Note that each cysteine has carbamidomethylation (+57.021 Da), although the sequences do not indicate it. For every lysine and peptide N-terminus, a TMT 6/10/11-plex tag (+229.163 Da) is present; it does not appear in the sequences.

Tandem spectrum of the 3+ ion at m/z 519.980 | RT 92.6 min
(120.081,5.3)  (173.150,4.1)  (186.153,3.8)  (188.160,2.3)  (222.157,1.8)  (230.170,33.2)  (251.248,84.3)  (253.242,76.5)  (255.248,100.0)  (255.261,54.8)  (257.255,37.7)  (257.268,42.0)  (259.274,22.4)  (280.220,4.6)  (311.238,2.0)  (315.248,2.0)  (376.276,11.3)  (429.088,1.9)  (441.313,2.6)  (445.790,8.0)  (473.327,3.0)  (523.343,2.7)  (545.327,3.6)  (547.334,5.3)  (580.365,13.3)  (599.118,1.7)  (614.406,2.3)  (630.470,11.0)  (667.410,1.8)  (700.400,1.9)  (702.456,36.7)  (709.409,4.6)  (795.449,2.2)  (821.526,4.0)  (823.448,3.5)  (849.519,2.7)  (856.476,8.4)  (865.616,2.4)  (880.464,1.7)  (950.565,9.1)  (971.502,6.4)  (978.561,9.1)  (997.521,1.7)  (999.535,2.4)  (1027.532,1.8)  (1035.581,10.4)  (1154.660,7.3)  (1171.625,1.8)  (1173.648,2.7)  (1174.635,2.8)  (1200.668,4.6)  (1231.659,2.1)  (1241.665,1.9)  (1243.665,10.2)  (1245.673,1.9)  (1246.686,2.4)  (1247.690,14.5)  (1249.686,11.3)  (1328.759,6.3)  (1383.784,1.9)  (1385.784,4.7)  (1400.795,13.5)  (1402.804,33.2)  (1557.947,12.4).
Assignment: KDFEGFK 0.90
Mods: only the fixed ones
Chemical formula: C65[13C]12H119N12[15N]3O18
Backbone bonds with an ion: 6 of 6
Measured neutral mass: 1556.918 Da
Order taken from the database: none
Peak identities: immonium F (120.081) | intact tag (230.170) | y1 (376.276) | y2 (523.343) | y3 (580.365) | b2 (702.456) | y4 (709.409) | a3 (821.526) | b3 (849.519) | y5 (856.476) | a4 (950.565) | y6 (971.502) | b4 (978.561) | b5 (1035.581)

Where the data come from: Sample: Cyprinodon variegatus. Sample details: run type: fraction series; material: liver; sex: male; TMT mix: 5 ethinyl estradiol 100 ng/L pools and 5 solvent control (DMSO) pools; time: 7 days exposure. The peptides result from digestion with trypsin. The measurements were made on LTQ Orbitrap Elite.